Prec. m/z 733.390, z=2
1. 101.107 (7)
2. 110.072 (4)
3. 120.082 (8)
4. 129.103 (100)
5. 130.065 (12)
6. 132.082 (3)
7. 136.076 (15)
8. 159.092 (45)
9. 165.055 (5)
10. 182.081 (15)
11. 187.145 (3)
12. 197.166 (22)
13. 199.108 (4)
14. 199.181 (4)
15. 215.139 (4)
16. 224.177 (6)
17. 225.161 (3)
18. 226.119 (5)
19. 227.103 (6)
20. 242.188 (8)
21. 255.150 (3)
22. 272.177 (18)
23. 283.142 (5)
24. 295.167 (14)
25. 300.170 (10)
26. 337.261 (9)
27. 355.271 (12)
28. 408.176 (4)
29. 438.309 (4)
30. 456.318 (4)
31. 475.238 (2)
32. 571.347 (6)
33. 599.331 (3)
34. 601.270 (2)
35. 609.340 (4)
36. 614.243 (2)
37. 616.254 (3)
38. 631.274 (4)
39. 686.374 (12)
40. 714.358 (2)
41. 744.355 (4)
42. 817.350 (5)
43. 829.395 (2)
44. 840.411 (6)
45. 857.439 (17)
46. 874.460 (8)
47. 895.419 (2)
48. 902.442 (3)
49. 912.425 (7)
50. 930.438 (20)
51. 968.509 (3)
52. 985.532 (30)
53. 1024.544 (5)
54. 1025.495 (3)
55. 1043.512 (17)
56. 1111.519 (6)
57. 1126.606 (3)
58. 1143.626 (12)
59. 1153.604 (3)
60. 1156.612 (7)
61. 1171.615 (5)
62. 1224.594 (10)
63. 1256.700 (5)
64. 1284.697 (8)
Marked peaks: {"a1": 101.107, "immonium Y": 136.076, "immonium W": 159.092, "y1": 182.081, "int(LT-CO)": 187.145, "int(LT)": 215.139, "b2-H2O": 224.177, "b2-NH3": 225.161, "b2": 242.188, "int(WL-CO)": 272.177, "y2": 295.167, "int(WL)": 300.170, "b3-H2O": 337.261, "b3": 355.271, "b4-H2O": 438.309, "b4": 456.318, "b5": 571.347, "y4": 609.340, "b6": 686.374, "b8-NH3": 840.411, "b8": 857.439, "b9-NH3": 968.509, "b9": 985.532, "y9": 1111.519, "a10": 1143.626, "b10-H2O": 1153.604, "b10": 1171.615, "y10": 1224.594, "a11": 1256.700, "b11": 1284.697}
Candidate: KLLTDDGNKWLY
Reliability: 0.99
Monoisotopic mass: 1464.7613 Da
Share of listed intensity explained: 51%
Bonds covered: 9 of 11
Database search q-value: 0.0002
From protein: 26S proteasome non-ATPase regulatory subunit 2 (PSMD2, Q13200)
Organism: Homo sapiens
Neutral mass: 1464.765 Da

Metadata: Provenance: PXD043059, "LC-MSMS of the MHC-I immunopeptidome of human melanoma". Species sampled: Homo sapiens. The study maps the MHC class I immunopeptidome of human melanoma to identify tumor antigens for immunotherapy. HLA class I-bound peptides were immunopurified and sequenced by LC-MS/MS, and the peptides were identified against sample-specific databases built from RNA-sequencing. The deposited runs come from several melanoma samples (cell lines or tumor tissues), each injected once or twice, with no treatment groups. Sample details: extract: MHC class I immunoprecipitated peptides. No protease was used to prepare these peptides. The peptides were measured on orbitrap.